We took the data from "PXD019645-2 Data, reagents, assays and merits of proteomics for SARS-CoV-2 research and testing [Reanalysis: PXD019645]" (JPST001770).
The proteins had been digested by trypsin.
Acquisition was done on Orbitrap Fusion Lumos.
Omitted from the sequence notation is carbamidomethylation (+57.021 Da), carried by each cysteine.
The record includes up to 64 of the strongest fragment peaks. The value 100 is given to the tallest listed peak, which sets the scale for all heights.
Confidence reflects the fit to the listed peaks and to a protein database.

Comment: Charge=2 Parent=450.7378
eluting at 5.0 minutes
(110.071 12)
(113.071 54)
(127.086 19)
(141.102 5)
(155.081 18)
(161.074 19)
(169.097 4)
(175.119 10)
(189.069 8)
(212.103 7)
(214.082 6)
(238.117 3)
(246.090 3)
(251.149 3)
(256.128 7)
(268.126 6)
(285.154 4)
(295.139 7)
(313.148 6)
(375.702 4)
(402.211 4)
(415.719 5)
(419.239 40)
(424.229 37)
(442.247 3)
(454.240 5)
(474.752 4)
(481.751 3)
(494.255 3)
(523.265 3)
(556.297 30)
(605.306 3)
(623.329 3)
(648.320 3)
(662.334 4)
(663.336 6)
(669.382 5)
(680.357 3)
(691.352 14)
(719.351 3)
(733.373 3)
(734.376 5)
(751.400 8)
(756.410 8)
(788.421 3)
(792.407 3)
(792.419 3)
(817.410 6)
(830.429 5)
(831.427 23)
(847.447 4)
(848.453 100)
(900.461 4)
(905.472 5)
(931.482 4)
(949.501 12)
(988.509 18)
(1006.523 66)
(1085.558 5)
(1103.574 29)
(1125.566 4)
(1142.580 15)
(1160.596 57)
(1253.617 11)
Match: GSSLHPFR (confidence 0.90)
PTMs: none; Explained intensity: 15%
Fragment annotation: y(1) 175.119, y(3) 419.239, y(4) 556.297, y(5) 669.382, y(6) 756.410, y(3)-NH3 402.211, b(3)-H2O 214.082, parent 900.461, imm H 110.071